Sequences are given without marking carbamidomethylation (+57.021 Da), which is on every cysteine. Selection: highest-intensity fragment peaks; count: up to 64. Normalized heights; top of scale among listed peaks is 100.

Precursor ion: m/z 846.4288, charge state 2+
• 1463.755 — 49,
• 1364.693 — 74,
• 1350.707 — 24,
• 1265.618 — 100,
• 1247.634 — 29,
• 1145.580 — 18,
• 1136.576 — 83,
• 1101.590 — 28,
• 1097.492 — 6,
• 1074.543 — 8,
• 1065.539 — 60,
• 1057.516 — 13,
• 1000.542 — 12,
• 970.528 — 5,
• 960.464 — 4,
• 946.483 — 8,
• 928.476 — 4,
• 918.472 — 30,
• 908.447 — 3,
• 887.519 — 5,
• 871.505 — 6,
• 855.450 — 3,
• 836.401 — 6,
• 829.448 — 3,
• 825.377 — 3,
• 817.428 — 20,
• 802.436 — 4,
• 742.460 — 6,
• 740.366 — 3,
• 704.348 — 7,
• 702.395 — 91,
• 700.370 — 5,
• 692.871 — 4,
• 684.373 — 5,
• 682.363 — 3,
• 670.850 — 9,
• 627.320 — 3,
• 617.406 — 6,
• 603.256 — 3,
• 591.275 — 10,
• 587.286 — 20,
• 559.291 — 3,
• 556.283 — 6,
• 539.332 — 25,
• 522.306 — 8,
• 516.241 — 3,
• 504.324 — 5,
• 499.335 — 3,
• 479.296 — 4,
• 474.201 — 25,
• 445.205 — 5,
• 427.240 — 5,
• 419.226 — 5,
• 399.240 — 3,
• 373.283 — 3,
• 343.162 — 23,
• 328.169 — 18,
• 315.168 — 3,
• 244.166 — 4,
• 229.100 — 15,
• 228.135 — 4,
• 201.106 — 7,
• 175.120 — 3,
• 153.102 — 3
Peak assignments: 175.120 [y1], 539.332 [y5], 702.395 [y6], 817.428 [y7], 918.472 [y8], 1065.539 [y9], 1136.576 [y10], 1265.618 [y11], 1364.693 [y12], 1463.755 [y13], 229.100 [b2], 328.169 [b3], 427.240 [b4], 556.283 [b5], 627.320 [b6], 522.306 [y5-NH3], 201.106 [a2]
Interpretation: PMVVEAFTDYPPLGR
Confidence in the match: 99%
Could also be: none close
Modified residues: none | Molecular formula: C78H118N18O22S | Theoretical neutral mass: 1690.8389 Da | Error: +2.5 ppm | Bond coverage: 10 of 14 | Neutral mass: 1690.843 Da | Order not fixed by the main ion series: P1-M2, P11-G14

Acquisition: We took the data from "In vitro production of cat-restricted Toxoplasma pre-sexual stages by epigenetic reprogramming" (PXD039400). The study's record names Homo sapiens and Toxoplasma gondii RH. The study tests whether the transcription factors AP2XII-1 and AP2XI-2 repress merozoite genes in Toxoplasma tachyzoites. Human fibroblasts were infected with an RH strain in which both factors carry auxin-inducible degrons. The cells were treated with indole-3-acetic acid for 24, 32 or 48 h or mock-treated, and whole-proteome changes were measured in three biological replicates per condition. Protease: trypsin. Instrument = Q Exactive HF.